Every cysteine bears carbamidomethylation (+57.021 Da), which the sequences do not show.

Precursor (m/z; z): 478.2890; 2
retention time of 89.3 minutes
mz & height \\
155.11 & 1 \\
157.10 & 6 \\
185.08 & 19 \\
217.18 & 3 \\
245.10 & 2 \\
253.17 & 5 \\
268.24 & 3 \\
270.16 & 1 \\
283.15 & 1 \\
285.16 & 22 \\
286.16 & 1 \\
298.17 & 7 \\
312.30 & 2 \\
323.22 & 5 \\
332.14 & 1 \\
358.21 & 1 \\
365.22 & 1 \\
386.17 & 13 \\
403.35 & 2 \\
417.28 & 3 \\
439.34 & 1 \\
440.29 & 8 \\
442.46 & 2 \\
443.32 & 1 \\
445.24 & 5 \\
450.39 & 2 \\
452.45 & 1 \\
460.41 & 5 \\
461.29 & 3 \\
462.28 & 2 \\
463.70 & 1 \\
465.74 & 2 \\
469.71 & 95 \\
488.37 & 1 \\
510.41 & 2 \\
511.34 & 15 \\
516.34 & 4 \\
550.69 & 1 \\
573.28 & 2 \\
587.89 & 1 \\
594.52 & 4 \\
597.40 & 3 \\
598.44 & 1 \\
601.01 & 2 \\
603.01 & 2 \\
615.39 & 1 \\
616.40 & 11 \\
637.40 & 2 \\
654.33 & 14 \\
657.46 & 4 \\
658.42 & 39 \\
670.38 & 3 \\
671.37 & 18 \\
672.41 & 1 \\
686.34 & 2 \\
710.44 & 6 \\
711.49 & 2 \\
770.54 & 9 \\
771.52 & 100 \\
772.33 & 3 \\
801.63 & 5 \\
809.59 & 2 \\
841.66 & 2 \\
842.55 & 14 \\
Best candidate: IALFAGIDK[+8.0142] - almost certain, 99%
PTMs: a heavy SILAC label on K9
Elemental formula: C39[13C]6H74N8[15N]2O12
Theoretical neutral mass: 954.5630 Da
Intensity explained: 67%
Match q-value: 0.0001
From protein: 3-hydroxyacyl-[acyl-carrier-protein] dehydratase FabZ (fabZ, A6QIU3)
Residues: 85-93
Precursor neutral mass: 954.563 Da
Annotation:
157.10: a2
185.08: b2
253.17: y2-NH3
298.17: b3
386.17: y7^2+
417.28: a4
440.29: y4
445.24: b4
469.71: precursor-H2O^2+
511.34: y5
516.34: b5
658.42: y6
771.52: y7
772.33: y7 iso1
801.63: b8
842.55: y8

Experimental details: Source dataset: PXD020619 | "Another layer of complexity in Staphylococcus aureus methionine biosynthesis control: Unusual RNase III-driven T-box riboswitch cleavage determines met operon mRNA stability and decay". Source organism: Staphylococcus aureus subsp. aureus str. Newman. Glass-bead lysis, TCEP reduction, iodoacetamide alkylation, tryptic in-solution digest, C18 ZipTip desalting; nanoLC (20 cm C18, 180 min acetonitrile gradient) on Orbitrap Elite/Velos Pro, full scan at 60,000 resolution, top-20 CID MS/MS in ion trap. Enzyme used for proteolysis: trypsin. Which fragmentation method? CID. MS2 resolution: low (0.5 m/z tolerance).